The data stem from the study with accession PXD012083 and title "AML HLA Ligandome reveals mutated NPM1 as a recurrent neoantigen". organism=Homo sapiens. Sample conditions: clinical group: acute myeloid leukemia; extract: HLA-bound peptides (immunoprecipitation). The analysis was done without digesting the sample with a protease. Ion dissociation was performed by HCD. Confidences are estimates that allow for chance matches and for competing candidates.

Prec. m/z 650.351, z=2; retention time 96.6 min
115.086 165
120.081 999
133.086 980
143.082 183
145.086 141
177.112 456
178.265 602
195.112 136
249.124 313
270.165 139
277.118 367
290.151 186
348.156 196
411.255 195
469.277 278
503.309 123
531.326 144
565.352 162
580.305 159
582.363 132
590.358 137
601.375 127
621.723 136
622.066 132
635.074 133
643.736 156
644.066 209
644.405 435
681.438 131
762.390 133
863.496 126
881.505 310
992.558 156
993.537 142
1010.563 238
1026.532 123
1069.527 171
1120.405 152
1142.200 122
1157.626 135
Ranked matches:
1) AAFEAEVLHTVL | 0.99
Mods: none
Source protein: Cytoplasmic tRNA 2-thiolation protein 1 (CTU1, Q7Z7A3)
Location: 32-43
Protein's organism: Homo sapiens
Precursor neutral mass: 1298.687 Da
Explained peaks:
ion	m/z
imm F	120.081
y8	881.505
y4	469.277
y9	1010.563
int(AFE)	348.156
b3	290.151
b2	143.082
b10	1069.527
a2	115.086
y9-H2O	992.558
y10	1157.626
y5	582.363
y6	681.438
y8-H2O	863.496